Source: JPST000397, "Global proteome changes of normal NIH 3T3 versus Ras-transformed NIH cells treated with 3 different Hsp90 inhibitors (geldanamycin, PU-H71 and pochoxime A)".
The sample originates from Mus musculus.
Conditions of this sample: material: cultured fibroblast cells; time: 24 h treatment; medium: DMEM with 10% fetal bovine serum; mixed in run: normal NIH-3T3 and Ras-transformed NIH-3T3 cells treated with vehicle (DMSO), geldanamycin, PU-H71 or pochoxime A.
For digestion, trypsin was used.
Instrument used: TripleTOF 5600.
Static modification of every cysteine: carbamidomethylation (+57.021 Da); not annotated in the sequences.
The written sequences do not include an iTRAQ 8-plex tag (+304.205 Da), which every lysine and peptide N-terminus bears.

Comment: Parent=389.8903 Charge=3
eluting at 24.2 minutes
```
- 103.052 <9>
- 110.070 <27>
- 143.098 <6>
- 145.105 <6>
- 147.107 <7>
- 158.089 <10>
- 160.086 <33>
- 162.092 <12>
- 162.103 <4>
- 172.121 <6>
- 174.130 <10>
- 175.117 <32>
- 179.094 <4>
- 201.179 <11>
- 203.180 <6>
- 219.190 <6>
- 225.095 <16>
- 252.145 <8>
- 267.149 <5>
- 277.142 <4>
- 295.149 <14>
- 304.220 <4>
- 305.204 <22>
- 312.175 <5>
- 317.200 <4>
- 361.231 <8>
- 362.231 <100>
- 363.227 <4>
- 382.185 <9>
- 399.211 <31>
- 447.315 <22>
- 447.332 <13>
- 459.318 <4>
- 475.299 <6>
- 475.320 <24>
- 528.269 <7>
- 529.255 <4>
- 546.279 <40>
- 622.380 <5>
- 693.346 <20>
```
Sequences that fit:
- GIFFSHR (near certain)
Modified residues: only the fixed ones | Precursor mass error: -1.1 ppm | Intensity explained: 63% | Source protein: Tryptophan--tRNA ligase, cytoplasmic (Wars1, P32921) | Protein positions: 139-145 | Residues whose order the peaks leave open: none
What each peak is:
- imm(H), 110.070
- y1, 175.117
- internal SH, 225.095
- y2-NH3, 295.149
- y2, 312.175
- b1, 362.231
- y3-NH3, 382.185
- y3, 399.211
- a2, 447.315
- b2, 475.320
- y4-H2O, 528.269
- y4-NH3, 529.255
- y4, 546.279
- b3, 622.380
- y5, 693.346